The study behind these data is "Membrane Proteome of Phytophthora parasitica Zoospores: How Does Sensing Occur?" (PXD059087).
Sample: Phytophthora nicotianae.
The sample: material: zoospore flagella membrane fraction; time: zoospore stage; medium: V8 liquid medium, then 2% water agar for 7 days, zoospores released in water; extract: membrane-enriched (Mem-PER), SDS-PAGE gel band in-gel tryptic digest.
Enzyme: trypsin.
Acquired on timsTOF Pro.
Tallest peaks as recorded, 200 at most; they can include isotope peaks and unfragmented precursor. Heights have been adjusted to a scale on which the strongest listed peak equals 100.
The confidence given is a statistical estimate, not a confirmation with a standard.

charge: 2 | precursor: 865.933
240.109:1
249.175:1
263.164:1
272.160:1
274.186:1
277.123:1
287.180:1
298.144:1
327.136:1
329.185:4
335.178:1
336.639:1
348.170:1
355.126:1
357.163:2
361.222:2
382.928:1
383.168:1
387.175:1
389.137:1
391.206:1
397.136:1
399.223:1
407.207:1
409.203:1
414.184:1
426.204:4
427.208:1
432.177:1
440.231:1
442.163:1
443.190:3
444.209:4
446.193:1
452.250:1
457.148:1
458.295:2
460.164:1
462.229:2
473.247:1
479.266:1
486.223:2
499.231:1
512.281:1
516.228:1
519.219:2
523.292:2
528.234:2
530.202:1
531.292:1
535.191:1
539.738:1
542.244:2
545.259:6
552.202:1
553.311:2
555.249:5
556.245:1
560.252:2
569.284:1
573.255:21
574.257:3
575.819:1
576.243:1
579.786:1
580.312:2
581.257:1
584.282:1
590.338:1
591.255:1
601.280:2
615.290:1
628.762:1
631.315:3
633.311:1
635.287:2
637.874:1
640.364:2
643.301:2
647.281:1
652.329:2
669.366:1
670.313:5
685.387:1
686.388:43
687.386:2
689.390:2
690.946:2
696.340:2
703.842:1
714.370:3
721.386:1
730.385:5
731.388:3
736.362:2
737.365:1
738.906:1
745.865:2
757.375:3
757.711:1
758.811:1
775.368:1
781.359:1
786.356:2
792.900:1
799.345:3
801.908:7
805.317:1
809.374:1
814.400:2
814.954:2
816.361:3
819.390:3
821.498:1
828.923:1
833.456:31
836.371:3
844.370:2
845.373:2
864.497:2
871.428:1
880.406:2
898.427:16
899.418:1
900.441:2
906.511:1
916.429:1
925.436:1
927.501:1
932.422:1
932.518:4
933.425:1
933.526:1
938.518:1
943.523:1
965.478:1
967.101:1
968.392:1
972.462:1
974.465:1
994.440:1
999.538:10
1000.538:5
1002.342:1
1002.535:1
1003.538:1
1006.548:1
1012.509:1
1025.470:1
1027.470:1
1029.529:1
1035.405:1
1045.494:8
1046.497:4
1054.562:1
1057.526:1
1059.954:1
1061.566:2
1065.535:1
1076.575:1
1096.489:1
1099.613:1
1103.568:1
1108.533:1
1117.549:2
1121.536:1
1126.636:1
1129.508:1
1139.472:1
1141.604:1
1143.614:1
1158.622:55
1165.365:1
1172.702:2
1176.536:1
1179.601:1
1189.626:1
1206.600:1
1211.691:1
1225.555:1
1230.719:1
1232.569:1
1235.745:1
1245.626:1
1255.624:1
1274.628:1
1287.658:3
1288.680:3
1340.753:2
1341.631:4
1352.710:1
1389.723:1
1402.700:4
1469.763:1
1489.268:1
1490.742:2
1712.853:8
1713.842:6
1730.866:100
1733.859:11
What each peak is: 272.160 [int(ALS)] | 329.185 [b4] | 361.222 [y3] | 426.204 [b5-H2O] | 427.208 [b5-H2O iso1] | 444.209 [b5] | 531.292 [y9^2] | 545.259 [a6] | 555.249 [b6-H2O] | 573.255 [b6] | 574.257 [b6 iso1] | 669.366 [y6-NH3] | 670.313 [b7] | 686.388 [y6] | 687.386 [y6 iso1] | 736.362 [y13-H2O^2] | 792.900 [y14-H2O^2] | 799.345 [b8] | 801.908 [y14^2] | 828.923 [y15-NH3^2] | 833.456 [y7] | 880.406 [b9-H2O] | 898.427 [b9] | 932.518 [y8] | 933.526 [y8 iso1] | 1027.470 [b10-H2O] | 1045.494 [b10] | 1046.497 [b10 iso1] | 1061.566 [y9] | 1141.604 [y10-NH3] | 1158.622 [y10] | 1255.624 [b12] | 1287.658 [y11] | 1402.700 [y12] | 1730.866 [precursor]
What it could be:
  GALSDEPEVFPLDVSR, 99%
Modifications: none | Theoretical neutral mass: 1729.8523 Da | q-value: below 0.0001 | Stretches of unproven order: G1-A2, L3-S4, P11-L12, V14-R16